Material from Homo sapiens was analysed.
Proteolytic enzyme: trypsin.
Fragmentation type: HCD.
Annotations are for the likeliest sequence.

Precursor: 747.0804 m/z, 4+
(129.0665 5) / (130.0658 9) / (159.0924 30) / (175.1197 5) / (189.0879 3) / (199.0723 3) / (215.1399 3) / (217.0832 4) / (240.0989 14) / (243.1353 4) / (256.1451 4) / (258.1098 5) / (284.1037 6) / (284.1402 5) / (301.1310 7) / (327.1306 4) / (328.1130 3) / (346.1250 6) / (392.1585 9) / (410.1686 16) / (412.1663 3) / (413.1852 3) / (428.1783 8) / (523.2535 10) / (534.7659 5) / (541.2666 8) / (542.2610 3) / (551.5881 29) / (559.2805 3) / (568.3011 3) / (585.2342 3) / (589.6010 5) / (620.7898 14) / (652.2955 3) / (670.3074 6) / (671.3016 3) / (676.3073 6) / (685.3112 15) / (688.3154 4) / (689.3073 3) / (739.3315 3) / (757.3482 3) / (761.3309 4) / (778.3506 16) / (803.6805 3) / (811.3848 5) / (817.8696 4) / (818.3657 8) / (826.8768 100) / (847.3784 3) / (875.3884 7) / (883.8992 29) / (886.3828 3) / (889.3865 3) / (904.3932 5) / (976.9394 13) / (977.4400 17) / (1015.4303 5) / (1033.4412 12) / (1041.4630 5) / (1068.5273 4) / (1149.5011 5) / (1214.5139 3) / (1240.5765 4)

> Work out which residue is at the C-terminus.
Residue: arginine (R).

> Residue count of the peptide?
24 residues.

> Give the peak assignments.
y1 at 175.1197, y4 at 568.3011, y6 at 811.3848, y8 at 1068.5273, y8^2 at 534.7659, y10 at 1240.5765, y10^2 at 620.7898, y11^2 at 685.3112, y12^2 at 778.3506, y13^2 at 826.8768, y13^3 at 551.5881, y14^2 at 883.8992, y14^3 at 589.6010, y15^2 at 976.9394, y16^2 at 1041.4630, y18^2 at 1149.5011, y20^3 at 847.3784, b2 at 258.1098, b5 at 559.2805, b6 at 688.3154, b8 at 904.3932, b9 at 1033.4412, y11-H2O^2 at 676.3073, y13-H2O^2 at 817.8696, y13-NH3^2 at 818.3657, y14-NH3^2 at 875.3884, b2-H2O at 240.0989, b3-H2O at 327.1306, b3-NH3 at 328.1130, b4-H2O at 428.1783, b5-H2O at 541.2666, b6-H2O at 670.3074, b8-H2O at 886.3828, b9-H2O at 1015.4303, internal ST at 189.0879, internal ES-H2O at 199.0723, internal TL at 215.1399, internal ES at 217.0832, internal LE at 243.1353, internal PW-CO at 256.1451, internal PW at 284.1402, internal WN at 301.1310, internal ESE at 346.1250, internal PWE at 413.1852, internal PWEGD at 585.2342, imm. W at 159.0924, y15^2 13C at 977.4400

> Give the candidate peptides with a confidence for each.
EQSTLESEEWNPWEGDEKNEQQHR (confidence 0.99)

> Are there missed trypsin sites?
Yes: after K18 (1 in all).